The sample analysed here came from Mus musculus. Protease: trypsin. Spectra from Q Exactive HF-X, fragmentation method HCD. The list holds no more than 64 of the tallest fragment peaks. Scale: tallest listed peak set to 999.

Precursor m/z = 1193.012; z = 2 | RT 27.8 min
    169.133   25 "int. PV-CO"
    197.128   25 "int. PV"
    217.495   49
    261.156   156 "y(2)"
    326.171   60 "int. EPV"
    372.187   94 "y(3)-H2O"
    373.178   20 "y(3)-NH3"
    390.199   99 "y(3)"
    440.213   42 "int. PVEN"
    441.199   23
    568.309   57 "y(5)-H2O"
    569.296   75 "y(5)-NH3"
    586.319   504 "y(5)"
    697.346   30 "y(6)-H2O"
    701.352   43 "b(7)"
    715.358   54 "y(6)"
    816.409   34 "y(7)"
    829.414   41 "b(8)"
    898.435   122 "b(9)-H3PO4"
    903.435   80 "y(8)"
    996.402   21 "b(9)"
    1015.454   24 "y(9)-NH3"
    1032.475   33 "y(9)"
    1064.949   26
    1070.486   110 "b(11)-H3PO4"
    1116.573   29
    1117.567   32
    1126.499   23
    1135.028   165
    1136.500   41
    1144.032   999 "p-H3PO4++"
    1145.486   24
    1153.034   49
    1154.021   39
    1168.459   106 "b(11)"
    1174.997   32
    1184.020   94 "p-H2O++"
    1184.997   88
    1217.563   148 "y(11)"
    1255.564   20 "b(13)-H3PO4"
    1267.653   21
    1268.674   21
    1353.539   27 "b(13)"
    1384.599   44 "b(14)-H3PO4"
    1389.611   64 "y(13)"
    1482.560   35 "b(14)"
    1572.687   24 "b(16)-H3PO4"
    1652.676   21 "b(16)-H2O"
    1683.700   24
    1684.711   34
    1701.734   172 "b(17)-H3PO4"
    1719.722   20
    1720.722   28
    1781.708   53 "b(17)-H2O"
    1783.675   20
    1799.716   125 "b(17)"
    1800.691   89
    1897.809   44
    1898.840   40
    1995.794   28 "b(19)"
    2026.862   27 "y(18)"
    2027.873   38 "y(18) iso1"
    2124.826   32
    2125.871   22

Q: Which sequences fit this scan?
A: GTVTGERQS(ph)GDGQESTEPVENK [98%]